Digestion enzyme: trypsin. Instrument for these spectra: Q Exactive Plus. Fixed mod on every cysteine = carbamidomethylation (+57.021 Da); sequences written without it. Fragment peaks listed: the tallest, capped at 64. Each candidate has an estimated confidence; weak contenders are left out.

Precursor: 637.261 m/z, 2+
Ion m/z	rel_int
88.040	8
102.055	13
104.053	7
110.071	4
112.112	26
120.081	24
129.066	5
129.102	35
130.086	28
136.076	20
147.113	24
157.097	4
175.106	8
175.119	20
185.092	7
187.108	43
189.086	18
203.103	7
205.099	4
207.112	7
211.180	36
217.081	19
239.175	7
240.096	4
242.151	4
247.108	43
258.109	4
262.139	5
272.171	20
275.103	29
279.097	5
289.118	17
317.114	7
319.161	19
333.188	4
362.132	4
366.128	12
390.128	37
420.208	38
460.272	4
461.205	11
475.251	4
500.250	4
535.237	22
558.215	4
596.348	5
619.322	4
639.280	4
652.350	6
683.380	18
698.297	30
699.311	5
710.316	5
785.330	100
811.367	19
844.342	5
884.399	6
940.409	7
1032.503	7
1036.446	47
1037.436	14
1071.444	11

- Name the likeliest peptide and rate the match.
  {"[Gln->pyro-Glu]-QYDVSYDTGDK": 0.99}

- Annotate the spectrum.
  y(1) +K (147.113), y(2) +D (262.139), y(3) +G (319.161), y(4) +T (420.208), y(5) +D (535.237), y(6) +Y (698.297), y(7) +S (785.330), y(8) +V (884.399), b(2) +[Gln->pyro-Glu]-QY (275.103), b(3) +D (390.128), y(1)-H2O (129.102), y(1)-NH3 (130.086), b(5)-H2O (558.215), a(2) (247.108), a(3) (362.132), internal-VS (187.108), internal-DT-CO (189.086), internal-DT (217.081), internal-YD (279.097), internal-SYD (366.128), Imm-D (88.040), Imm-Y (136.076)

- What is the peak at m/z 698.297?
  m/z 698.297 is identified as y(6), representing the last 6 residues (YDTGDK), charge 1+.

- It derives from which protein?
  Glutamate decarboxylase 1 (Gad1, P48318), residues 440 to 450.

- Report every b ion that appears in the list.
  b2 and b3.